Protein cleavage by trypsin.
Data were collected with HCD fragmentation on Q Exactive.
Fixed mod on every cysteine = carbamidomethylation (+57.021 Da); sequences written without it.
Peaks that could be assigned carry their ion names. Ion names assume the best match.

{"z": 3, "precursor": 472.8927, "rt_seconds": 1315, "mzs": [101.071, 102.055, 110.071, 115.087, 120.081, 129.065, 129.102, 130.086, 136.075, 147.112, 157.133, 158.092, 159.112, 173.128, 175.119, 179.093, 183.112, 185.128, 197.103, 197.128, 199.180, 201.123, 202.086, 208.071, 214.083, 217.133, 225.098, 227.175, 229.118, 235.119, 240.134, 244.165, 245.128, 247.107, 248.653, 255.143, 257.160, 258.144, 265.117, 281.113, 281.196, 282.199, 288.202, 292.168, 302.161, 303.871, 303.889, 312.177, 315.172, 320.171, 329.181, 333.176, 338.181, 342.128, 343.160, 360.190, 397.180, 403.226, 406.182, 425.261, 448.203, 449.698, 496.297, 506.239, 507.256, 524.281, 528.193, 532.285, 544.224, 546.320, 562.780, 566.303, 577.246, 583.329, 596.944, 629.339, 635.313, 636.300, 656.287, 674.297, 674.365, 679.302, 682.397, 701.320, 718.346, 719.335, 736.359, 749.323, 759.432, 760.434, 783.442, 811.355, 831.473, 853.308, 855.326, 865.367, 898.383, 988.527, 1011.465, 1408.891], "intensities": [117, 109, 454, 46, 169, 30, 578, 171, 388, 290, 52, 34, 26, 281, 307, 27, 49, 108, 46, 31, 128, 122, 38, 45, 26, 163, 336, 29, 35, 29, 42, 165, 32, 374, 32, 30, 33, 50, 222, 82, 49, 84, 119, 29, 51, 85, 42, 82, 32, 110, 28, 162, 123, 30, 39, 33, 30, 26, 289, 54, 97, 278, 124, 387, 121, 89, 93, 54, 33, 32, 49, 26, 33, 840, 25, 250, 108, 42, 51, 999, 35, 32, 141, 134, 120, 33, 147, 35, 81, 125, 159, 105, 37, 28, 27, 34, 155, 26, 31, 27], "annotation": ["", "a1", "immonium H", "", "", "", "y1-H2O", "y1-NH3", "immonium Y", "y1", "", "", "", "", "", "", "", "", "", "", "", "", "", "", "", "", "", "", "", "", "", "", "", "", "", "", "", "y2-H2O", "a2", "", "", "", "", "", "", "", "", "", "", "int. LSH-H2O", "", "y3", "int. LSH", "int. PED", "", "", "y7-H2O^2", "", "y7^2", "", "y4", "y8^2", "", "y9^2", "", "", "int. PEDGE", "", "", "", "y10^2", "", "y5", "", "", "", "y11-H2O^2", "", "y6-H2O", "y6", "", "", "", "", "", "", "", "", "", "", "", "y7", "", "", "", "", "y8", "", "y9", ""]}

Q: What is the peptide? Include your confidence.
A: EYILSHPEDGEK, confident, 99%

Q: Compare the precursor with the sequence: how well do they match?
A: Expected m/z 472.8929; deviation -0.4 ppm.

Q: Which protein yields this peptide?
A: Dedicator of cytokinesis protein 4 (DOCK4, Q8N1I0), residues 1528 to 1539.